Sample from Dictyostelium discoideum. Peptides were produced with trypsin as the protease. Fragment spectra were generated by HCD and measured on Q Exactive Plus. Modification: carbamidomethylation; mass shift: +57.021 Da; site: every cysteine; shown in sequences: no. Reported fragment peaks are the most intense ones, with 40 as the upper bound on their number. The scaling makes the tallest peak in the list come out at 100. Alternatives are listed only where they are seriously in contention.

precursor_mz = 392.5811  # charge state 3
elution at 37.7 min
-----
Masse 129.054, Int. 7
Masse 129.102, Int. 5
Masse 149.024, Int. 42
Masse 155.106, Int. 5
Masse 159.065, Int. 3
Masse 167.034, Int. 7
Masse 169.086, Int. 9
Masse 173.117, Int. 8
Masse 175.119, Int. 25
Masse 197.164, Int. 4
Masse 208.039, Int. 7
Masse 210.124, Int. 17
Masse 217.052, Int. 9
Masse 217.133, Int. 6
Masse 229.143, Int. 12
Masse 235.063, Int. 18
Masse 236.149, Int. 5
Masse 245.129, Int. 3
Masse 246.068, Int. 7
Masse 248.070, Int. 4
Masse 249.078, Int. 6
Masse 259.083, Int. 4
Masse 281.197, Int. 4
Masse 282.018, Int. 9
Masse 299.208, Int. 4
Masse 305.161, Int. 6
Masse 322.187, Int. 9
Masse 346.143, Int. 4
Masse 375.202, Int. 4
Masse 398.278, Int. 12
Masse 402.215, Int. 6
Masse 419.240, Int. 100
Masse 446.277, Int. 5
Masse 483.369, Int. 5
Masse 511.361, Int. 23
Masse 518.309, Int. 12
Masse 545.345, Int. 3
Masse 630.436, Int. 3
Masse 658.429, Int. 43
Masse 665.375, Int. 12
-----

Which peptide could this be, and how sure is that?
KAVVIFVPFR - 0.99

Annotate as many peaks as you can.
175.119 [y1] | 210.124 [y3++] | 217.133 [int. PF-CO] | 245.129 [int. PF] | 281.197 [b3-H2O] | 299.208 [b3] | 305.161 [y2-NH3] | 322.187 [y2] | 398.278 [b4] | 402.215 [y3-NH3] | 419.240 [y3] | 483.369 [a5] | 511.361 [b5] | 518.309 [y4] | 630.436 [a6] | 658.429 [b6] | 665.375 [y5]